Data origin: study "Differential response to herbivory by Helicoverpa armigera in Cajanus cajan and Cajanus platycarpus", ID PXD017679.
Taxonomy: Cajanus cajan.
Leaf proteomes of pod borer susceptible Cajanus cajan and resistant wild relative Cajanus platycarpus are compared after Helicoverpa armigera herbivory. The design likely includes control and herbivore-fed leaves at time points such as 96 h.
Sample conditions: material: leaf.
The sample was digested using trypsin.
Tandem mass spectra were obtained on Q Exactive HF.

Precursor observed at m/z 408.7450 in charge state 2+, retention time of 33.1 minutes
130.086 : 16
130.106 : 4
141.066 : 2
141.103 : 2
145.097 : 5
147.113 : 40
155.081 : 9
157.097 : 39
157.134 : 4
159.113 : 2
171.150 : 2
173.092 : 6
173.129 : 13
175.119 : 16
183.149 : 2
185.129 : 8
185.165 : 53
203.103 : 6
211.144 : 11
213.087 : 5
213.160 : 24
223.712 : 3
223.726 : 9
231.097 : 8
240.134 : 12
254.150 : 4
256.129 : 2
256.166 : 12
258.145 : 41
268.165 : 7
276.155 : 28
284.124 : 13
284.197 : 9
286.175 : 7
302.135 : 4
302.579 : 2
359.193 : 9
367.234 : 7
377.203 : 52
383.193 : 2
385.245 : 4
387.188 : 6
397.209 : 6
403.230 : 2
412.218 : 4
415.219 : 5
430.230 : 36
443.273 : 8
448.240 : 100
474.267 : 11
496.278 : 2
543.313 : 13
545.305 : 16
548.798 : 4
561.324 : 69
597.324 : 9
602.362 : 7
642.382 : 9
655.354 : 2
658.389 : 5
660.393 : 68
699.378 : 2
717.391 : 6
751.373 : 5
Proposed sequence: GVVIATEK
Reliability: 99%
Error: +0.2 ppm; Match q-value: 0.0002; Species: Cajanus cajan; Observed mass: 815.475 Da
Assignments: y1 +K (147.113), y2 +E (276.155), y3 +T (377.203), y4 +A (448.240), y5 +I (561.324), y6 +V (660.393), b2 +GV (157.097), b3 +V (256.166), y1-NH3 (130.086), y2-H2O (258.145), y3-H2O (359.193), y4-H2O (430.230), y5-H2O (543.313), y6-H2O (642.382), int. AT-CO (145.097), int. AT-H2O (155.081), int. IA-CO (157.134), int. AT (173.092), int. IA (185.129), int. VI-CO (185.165), int. TE-CO (203.103), int. TE-H2O (213.087), int. VI (213.160), int. TE (231.097), int. IAT-H2O (268.165), int. ATE-H2O (284.124), int. VIA (284.197), int. IAT (286.175), int. ATE (302.135), int. VIAT (385.245), int. IATE (415.219)